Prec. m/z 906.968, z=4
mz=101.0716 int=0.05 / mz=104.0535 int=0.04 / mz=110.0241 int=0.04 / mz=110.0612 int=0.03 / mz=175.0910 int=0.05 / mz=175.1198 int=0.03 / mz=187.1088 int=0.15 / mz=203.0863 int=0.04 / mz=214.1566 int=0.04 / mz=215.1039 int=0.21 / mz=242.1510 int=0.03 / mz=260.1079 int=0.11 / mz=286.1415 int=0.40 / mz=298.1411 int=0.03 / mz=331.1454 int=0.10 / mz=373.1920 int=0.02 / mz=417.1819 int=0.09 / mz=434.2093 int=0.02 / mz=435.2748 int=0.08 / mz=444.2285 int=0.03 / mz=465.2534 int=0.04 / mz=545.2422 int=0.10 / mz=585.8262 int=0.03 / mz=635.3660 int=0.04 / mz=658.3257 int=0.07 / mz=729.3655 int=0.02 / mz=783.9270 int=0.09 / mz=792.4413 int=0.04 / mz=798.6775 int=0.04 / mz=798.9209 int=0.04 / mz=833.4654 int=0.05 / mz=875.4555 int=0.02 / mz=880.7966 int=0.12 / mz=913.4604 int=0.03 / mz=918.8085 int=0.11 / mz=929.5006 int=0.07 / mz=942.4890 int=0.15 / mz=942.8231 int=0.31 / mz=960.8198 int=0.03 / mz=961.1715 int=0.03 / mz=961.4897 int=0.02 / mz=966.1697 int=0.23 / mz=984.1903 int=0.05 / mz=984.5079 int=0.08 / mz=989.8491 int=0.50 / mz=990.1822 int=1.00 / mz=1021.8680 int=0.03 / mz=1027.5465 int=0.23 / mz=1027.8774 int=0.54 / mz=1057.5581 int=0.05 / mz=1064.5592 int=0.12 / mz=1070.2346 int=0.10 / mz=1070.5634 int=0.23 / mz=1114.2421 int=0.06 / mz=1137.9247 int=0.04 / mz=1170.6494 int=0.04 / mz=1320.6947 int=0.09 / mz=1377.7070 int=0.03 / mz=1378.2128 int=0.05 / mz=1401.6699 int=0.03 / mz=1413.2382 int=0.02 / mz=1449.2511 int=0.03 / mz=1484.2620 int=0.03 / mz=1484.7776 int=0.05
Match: DVAMQIAAANPQYVSREDVPAEVLQHNKDIFR (prob. 99%)
Explained intensity: 88% | Bond coverage: 18 of 31 | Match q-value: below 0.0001 | Neutral mass: 3623.843 Da | Residues the ladder does not order: D1-V2, P11-D18, P20-E22, N27-D29, I30-F31
Fragment assignments: {"175.1198": "y1", "435.2748": "y3", "792.4413": "y6", "929.5006": "y7", "465.2534": "y7++", "1057.5581": "y8", "1170.6494": "y9", "585.8262": "y9++", "635.3660": "y10++", "783.9270": "y13++", "833.4654": "y14++", "1320.6947": "y22++", "880.7966": "y22+++", "1377.7070": "y23++", "918.8085": "y23+++", "1413.2382": "y24++", "942.4890": "y24+++", "966.1697": "y25+++", "1484.2620": "y26++", "989.8491": "y26+++", "1027.5465": "y27+++", "1070.2346": "y28+++", "215.1039": "b2", "286.1415": "b3", "417.1819": "b4", "545.2422": "b5", "658.3257": "b6", "729.3655": "b7", "187.1088": "a2", "175.0910": "int(AM-CO)", "203.0863": "int(AM)", "214.1566": "int(QI-CO)", "242.1510": "int(QI)", "260.1079": "int(MQ)", "298.1411": "int(PAE)", "331.1454": "int(AMQ)", "373.1920": "int(MQI)", "444.2285": "int(AMQI)", "101.0716": "immonium Q", "104.0535": "immonium M", "942.8231": "y24+++ 13C", "990.1822": "y26+++ 13C", "1027.8774": "y27+++ 13C", "1070.5634": "y28+++ 13C", "1378.2128": "y23++ 13C"}

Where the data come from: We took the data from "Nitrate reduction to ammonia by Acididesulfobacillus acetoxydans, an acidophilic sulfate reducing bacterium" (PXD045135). Derived from Acididesulfobacillus acetoxydans. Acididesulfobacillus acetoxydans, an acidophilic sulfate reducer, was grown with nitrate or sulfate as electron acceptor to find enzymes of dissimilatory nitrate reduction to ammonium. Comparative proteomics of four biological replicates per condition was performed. Recorded for this sample: strain: DSM 29876; material: cells; medium: anoxic basal medium with glycerol and yeast extract; time: mid-exponential phase; treatment: nitrate as electron acceptor (20 mM nitrate). Protein digestion was performed with trypsin. Which instrument and fragmentation? Orbitrap Exploris 480 and HCD.